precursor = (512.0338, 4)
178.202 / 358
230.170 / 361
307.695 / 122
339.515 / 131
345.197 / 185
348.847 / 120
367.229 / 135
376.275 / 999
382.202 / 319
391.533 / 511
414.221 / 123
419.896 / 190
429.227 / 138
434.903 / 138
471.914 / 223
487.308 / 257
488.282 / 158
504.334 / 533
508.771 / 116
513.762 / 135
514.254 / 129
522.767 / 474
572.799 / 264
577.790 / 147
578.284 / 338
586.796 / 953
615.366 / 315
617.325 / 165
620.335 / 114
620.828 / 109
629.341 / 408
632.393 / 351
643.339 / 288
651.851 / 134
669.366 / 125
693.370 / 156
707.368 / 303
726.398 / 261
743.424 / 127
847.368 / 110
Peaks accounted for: 376.275 (y1 +K[TMT6plex]), 504.334 (y2 +Q), 632.393 (y3 +Q), 345.197 (b1 +[TMT6plex]-D), 522.767 (b6^2), 348.847 (b6^3), 586.796 (b7^2 +Q), 391.533 (b7^3), 643.339 (b8^2 +L), 429.227 (b8^3), 707.368 (b9^2 +Q), 471.914 (b9^3), 487.308 (y2-17), 615.366 (y3-17), 743.424 (y4-17), 513.762 (b6-18^2), 514.254 (b6-17^2), 577.790 (b7-18^2), 578.284 (b7-17^2), 230.170 (cleaved tag)
Candidates, best first:
1) [TMT6plex]-DRREEEQLQQQK[TMT6plex], probability 0.99
Elemental formula: C79[13C]8H147N25[15N]2O29; Calculated mass: 2044.1067 Da; Error: -0.3 ppm; Backbone bonds with an ion: 7 of 11; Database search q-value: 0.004; Protein match: Ubiquitin carboxyl-terminal hydrolase 8 (Usp8, Q80U87); Observed mass: 2044.106 Da; Order taken from the database: R2-E6

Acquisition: The sample was taken from Mus musculus. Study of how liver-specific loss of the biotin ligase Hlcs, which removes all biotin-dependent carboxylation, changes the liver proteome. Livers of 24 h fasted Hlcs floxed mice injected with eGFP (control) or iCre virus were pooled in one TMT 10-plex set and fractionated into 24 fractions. The sample: run type: fraction series; material: liver; genotype: Hlcs floxed; time: 24 h fasted; tmt mix: eGFP-injected control and iCre-injected Hlcs liver knockout; fraction: 8. Digest: trypsin. Instrument: Orbitrap Fusion Lumos (fragmentation by HCD).